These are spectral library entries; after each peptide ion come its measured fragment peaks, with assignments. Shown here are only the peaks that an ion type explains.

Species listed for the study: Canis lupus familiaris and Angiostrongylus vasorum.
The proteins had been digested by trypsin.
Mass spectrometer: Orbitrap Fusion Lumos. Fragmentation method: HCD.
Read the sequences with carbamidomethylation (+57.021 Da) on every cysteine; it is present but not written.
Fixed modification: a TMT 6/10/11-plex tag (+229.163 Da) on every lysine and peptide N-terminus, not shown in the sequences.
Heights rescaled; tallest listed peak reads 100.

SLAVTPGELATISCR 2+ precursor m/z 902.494
158.09: 8 (y1-NH3)
175.12: 33 (y1)
230.17: 86 (tag ion)
284.12: 22 (int PGE)
289.21: 19 (a1)
317.20: 64 (b1)
318.12: 7 (y2-NH3)
397.21: 12 (int PGEL)
402.29: 18 (a2)
405.15: 13 (y3-NH3)
412.28: 6 (b2-H2O)
422.18: 8 (y3)
430.29: 59 (b2)
468.25: 9 (int PGELA)
473.33: 18 (a3)
501.32: 100 (b3)
572.40: 15 (a4)
600.39: 50 (b4)
636.31: 7 (y5)
673.44: 7 (a5)
701.44: 50 (b5)
820.43: 14 (y7)
984.56: 14 (b8)
1086.53: 7 (y10-NH3)
1103.55: 51 (y10)
1186.58: 8 (y11-H2O)
1204.60: 22 (y11)
1303.67: 13 (y12)
1374.70: 12 (y13)
Estimated confidence: 99%

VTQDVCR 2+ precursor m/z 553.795
112.09: 5 (imm R-NH3)
133.04: 13 (imm C(cam))
158.09: 9 (y1-NH3)
175.12: 35 (y1)
230.17: 42 (tag ion)
301.24: 26 (a1)
318.12: 27 (y2-NH3)
329.24: 20 (b1)
417.19: 7 (y3-NH3)
430.29: 7 (b2)
434.22: 64 (y3)
558.34: 14 (b3)
673.37: 100 (b4)
677.30: 10 (y5)
772.44: 13 (b5)
778.35: 26 (y6)
Estimated confidence: 99%